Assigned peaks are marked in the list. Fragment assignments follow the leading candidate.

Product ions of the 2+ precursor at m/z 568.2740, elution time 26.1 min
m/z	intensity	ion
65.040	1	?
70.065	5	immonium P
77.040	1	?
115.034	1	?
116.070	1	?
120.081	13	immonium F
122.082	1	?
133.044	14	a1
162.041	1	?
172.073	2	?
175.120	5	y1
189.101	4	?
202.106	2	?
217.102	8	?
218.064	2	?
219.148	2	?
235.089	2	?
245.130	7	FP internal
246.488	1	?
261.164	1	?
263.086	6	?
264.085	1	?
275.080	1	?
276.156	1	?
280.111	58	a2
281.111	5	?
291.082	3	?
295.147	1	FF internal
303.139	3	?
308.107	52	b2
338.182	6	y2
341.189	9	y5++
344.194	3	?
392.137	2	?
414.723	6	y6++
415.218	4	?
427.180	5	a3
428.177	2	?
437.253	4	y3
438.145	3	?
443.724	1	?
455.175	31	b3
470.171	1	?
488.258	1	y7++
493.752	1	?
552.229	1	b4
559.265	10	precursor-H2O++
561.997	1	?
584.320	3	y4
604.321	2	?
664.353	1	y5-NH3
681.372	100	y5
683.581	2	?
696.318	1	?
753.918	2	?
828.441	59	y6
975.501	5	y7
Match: C(+57.02)FFPFVYR
Match confidence: 99%
Molecular formula: C57H74N12O11S
Theoretical neutral mass: 1134.5321 Da
Explained intensity: 84%
Bond coverage: 7 of 7
Neutral mass: 1134.533 Da
Residues whose order the peaks leave open: none

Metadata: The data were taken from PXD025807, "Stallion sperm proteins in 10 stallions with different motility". Taxon: Equus caballus. Experimental condition: material: spermatozoa; method: reversed-phase UHPLC, positive ESI, Q-TOF, auto MS/MS, label-free. Digested with trypsin. MS2 fragmentation method: CID.